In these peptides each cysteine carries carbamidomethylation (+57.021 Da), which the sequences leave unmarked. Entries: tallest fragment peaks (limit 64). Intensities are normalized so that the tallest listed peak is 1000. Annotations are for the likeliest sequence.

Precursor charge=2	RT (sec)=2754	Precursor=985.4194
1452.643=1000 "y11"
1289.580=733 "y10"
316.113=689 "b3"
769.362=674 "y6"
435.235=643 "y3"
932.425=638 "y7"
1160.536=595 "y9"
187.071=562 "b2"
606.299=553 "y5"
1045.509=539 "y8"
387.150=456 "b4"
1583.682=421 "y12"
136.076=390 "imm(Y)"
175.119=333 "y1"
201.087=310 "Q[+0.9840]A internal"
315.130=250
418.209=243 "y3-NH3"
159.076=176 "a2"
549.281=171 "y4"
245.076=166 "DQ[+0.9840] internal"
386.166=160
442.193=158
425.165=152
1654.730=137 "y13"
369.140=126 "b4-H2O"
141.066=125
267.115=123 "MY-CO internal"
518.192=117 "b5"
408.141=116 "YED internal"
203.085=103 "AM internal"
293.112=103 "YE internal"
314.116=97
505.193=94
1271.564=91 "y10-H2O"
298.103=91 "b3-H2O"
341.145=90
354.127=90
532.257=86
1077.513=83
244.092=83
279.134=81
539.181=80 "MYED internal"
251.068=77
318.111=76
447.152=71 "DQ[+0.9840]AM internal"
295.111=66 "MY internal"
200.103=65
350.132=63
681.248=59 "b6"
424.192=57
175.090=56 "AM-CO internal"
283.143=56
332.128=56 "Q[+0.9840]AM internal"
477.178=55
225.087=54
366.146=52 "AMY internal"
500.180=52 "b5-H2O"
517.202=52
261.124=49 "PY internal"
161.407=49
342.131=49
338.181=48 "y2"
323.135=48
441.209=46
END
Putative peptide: ADQ[+0.9840]AMYEDLYYGNPYR
Reliability: 98%
Competing matches: none close
Molecular formula: C88H120N20O30S
Theoretical neutral mass: 1968.8200 Da
Matched intensity: 83%
Bond coverage: 14 of 15
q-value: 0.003
Measured neutral mass: 1968.824 Da

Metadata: Proteins of the sea anemone Heteractis magnifica tentacle and column were profiled by integrating transcriptome and shotgun proteomics to catalogue venom and functional protein families. This deposit holds tissue proteome runs; the tissues were compared descriptively. Experimental condition: organism: Heteractis magnifica; material: tentacle tissue. Digestion of the proteins employed trypsin. How were the spectra acquired? On Q Exactive, using HCD.